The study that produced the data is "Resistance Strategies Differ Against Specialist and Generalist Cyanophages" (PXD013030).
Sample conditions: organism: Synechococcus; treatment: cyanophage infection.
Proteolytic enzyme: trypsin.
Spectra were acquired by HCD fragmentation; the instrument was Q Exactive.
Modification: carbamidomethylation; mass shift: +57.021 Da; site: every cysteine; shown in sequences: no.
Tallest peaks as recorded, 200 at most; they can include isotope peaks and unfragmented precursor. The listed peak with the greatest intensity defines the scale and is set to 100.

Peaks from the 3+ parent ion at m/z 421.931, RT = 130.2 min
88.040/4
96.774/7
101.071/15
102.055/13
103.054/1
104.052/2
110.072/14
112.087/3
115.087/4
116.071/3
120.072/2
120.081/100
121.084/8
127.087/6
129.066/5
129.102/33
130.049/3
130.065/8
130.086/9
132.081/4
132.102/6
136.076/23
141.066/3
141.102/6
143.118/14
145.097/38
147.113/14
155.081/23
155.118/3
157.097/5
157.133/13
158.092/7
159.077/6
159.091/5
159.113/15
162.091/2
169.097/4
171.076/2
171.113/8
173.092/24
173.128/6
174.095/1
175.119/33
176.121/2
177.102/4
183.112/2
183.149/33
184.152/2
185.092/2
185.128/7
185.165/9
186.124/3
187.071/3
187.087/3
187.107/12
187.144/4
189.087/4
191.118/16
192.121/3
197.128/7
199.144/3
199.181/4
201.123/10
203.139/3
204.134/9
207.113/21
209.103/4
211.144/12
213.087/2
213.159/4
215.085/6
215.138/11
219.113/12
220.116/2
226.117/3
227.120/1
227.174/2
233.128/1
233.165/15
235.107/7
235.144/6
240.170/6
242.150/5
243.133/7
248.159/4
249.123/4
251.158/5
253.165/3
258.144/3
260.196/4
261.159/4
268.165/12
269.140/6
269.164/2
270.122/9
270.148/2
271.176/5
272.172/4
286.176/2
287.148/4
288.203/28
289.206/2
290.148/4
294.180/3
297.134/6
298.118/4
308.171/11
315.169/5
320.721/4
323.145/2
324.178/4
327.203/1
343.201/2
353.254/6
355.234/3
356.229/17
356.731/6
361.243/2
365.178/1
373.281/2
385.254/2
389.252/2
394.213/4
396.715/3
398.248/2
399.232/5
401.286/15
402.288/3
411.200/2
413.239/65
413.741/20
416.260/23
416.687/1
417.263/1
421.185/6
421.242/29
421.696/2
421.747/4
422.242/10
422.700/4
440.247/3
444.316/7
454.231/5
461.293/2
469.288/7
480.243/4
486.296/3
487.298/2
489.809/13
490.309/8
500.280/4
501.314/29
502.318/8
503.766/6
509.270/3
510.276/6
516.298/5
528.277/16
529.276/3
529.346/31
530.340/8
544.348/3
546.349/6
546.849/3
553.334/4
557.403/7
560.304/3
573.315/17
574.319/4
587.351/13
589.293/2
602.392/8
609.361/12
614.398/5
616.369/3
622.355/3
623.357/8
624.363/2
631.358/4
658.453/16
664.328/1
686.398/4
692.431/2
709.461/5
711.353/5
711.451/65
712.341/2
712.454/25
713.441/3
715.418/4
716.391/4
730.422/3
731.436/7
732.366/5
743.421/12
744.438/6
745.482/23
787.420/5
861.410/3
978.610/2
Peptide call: TAIGPIPLPTKR - 0.99
Modified residues: none
Backbone bonds with an ion: 8 of 11
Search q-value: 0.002
Residues the ladder does not order: T1-A2, P9-K11
Explained peaks:
175.119 → y1
501.314 → y4
251.158 → y4++
614.398 → y5
711.451 → y6
356.229 → y6++
461.293 → y8++
978.610 → y9
489.809 → y9++
546.349 → y10++
173.092 → b2
286.176 → b3
343.201 → b4
440.247 → b5
553.334 → b6
158.092 → y1-NH3
155.081 → b2-H2O
268.165 → b3-H2O
145.097 → a2
416.260 → p-NH3+++
242.150 → internal-AIG
327.203 → internal-PTK
112.087 → imm(R-NH3)
174.095 → b2 iso1
176.121 → y1 iso1
356.731 → y6++ iso1
490.309 → y9++ iso1
502.318 → y4 iso1
546.849 → y10++ iso1
712.454 → y6 iso1